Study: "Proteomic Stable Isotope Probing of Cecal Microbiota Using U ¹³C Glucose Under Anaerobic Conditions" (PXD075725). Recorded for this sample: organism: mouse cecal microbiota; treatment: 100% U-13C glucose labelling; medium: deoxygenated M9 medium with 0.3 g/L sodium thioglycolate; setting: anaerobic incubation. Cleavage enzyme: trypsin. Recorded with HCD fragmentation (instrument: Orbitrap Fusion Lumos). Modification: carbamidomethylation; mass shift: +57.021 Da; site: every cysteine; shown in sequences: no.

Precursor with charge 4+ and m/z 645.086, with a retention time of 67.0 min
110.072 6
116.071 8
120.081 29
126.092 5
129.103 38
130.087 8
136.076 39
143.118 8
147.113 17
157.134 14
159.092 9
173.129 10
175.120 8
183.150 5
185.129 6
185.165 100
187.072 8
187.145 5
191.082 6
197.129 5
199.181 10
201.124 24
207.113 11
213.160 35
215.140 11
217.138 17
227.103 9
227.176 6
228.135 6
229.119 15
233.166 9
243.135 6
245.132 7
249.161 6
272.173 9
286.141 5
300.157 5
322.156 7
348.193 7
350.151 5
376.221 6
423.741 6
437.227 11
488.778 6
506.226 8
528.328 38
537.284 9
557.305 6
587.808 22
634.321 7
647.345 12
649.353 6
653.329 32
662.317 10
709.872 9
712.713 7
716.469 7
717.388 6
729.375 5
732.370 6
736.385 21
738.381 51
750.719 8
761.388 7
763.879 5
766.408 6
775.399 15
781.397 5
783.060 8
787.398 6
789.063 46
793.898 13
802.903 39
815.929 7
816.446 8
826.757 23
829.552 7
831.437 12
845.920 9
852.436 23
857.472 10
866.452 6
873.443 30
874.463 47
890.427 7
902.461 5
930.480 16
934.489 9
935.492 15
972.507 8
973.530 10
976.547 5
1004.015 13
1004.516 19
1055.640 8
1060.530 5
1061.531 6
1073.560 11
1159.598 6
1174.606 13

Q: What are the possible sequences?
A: VLN[Deamidated]DKFGVVEGLMTTVHSTTATQK, fairly high

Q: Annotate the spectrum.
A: 110.07 (immonium H), 120.08 (immonium F), 129.10 (y_1-H2O), 130.09 (y_1-NH3), 147.11 (y_1), 173.13 (internal-TV-CO), 185.17 (a_2), 187.07 (internal-EG), 201.12 (internal-TV), 213.16 (b_2), 217.14 (internal-LM-CO), 229.12 (internal-LN[Deamidated]), 245.13 (internal-LM), 286.14 (internal-VEG), 300.16 (internal-EGL), 376.22 (y_3), 437.23 (y_8²⁺), 506.23 (internal-N[Deamidated]DKF), 537.28 (y_10²⁺), 587.81 (y_11²⁺), 649.35 (y_6), 653.33 (y_12²⁺), 709.87 (y_13²⁺), 729.38 (y_14-H2O²⁺), 736.39 (y_7), 738.38 (y_14²⁺), 750.72 (y_21³⁺), 775.40 (b_7), 789.06 (y_22³⁺), 793.90 (y_15-H2O²⁺), 802.90 (y_15²⁺), 826.76 (y_23³⁺), 852.44 (y_16²⁺), 873.44 (y_8), 874.46 (b_8), 930.48 (y_18²⁺), 972.51 (y_9), 973.53 (b_9), 1004.02 (y_19²⁺), 1004.52 (y_19²⁺ iso1), 1073.56 (y_10), 1159.60 (b_11), 1174.61 (y_11)